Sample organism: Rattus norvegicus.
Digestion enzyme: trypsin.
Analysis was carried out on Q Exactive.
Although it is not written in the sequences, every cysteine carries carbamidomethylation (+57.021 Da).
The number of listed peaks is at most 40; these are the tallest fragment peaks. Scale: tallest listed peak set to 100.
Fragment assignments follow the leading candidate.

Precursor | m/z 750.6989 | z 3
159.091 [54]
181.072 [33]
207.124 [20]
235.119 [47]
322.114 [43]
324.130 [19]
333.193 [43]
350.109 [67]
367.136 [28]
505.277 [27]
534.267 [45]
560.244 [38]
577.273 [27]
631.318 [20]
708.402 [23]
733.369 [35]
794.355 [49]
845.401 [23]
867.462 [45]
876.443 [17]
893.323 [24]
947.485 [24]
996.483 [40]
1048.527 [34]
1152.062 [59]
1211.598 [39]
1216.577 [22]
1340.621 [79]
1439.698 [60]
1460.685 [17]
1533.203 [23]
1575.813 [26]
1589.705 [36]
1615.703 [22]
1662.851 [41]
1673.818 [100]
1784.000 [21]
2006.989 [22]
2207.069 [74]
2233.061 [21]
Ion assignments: 333.193 is y2 +WK, 505.277 is y4 +AT, 876.443 is y7 +EEI, 947.485 is y8 +A, 1048.527 is y9 +T, 1211.598 is y10 +Y, 1340.621 is y11 +E, 1439.698 is y12 +V, 1673.818 is y14 +PH, 181.072 is b1 +(+43.01)-H, 367.136 is b3 +GE, 577.273 is b5 +PI, 159.091 is immonium W
Best match: (+43.01)-HGEPIPHVEYTAEEIATWK
Certainty: 85%
Modified residues: carbamylation on the N-terminus; Molecular formula: C102H148N26O32; Calculated mass: 2249.0753 Da; Intensity explained: 38%; Cleavages seen: 11 of 18; Species: Rattus norvegicus; Measured neutral mass: 2249.075 Da